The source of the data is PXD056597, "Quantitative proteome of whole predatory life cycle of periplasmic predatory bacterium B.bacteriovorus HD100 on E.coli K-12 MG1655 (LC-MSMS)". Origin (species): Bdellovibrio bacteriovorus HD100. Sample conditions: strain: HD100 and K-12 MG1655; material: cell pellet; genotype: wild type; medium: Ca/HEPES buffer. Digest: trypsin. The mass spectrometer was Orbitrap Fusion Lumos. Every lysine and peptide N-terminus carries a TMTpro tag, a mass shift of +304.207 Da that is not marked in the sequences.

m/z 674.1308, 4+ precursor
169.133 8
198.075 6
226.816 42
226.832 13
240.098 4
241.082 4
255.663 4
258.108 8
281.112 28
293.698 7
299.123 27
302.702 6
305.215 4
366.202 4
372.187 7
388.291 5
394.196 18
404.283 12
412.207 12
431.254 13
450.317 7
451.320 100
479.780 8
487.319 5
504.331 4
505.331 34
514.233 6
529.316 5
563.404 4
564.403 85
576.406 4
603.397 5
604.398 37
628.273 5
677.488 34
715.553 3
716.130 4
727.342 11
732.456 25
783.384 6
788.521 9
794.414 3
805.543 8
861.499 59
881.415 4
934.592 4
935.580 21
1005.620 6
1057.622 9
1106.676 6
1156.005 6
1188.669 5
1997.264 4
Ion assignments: 451.320 is y1 +K, 564.403 is y2 +I, 677.488 is y3 +L, 805.543 is y4 +Q, 934.592 is y5 +E, 1005.620 is y6 +A, 1106.676 is y7 +T, 404.283 is b1 +V, 505.331 is b2 +T, 604.398 is b3 +V, 732.456 is b4 +Q, 861.499 is b5 +E, 1057.622 is b7 +PV, 1188.669 is b8 +M, 788.521 is y4-NH3, 487.319 is b2-H2O, 576.406 is a3, 240.098 is int(QE-H2O), 258.108 is int(QE), 514.233 is int(PVMGE), 628.273 is int(PVMGEN), 305.215 is intact tag
Suggested sequence: VTVQEPVMGENVTAEQLIK
How sure: 99%
PTMs: only the fixed ones | Monoisotopic mass: 2692.4966 Da | Cleavages seen: 14 of 18 | Source protein: Thiosulfate sulfurtransferase (sseA, Q6MKQ0) | Residues: 22-40 | Measured neutral mass: 2692.494 Da | Order taken from the database: P6-V7, G9-V12